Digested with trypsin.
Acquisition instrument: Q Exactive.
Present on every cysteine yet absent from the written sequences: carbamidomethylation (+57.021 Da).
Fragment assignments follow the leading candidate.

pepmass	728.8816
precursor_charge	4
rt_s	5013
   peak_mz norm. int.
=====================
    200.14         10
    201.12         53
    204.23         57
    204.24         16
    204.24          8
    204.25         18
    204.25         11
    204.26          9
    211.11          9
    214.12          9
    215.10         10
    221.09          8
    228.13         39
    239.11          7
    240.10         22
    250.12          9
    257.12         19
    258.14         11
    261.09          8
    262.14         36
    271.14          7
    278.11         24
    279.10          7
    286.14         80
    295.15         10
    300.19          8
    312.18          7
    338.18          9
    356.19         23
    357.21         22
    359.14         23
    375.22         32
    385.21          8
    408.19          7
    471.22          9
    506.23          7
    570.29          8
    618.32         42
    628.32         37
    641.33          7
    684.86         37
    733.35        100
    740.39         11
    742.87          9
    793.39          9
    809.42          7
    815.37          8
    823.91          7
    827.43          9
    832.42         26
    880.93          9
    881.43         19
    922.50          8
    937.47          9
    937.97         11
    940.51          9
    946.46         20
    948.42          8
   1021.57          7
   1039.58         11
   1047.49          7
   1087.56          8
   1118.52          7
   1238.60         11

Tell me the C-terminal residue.
Arginine, symbol R.

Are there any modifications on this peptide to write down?
None to report.

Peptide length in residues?
The peptide has 25 residues.

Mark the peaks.
b(3) 286.14, y(10) 2+ 628.32, y(11) 2+ 684.86, int. VQQ 356.19, a(4) 357.21, a(3) 258.14, y(15) 2+ M+1 937.97, b(7) 740.39, b(10) 1039.58, y(10)-NH3 1238.60, y(2)-NH3 295.15, y(14) 2+ 880.93, int. DVQQ 471.22, b(9) 940.51, b(8) 827.43, y(15) 2+ 937.47, b(4) 385.21, b(9)-H2O 922.50, int. VSL 300.19, b(8)-H2O 809.42, b(6) 641.33, y(2) 312.18, b(10)-H2O 1021.57, int. INYD 506.23, y(13) 2+ 823.91

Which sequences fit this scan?
GIDVQQVSLVINYDLPGNRENYIHR (0.99)

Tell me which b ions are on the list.
b3, b4, b6, b7, b8, b9 and b10.

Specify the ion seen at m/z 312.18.
The ion at m/z 312.18 is y(2), corresponding to the last 2 residues (HR), charge 1+.

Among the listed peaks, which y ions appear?
y2, y10, y11, y13, y14 and y15.

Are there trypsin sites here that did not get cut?
missed=1; after R19.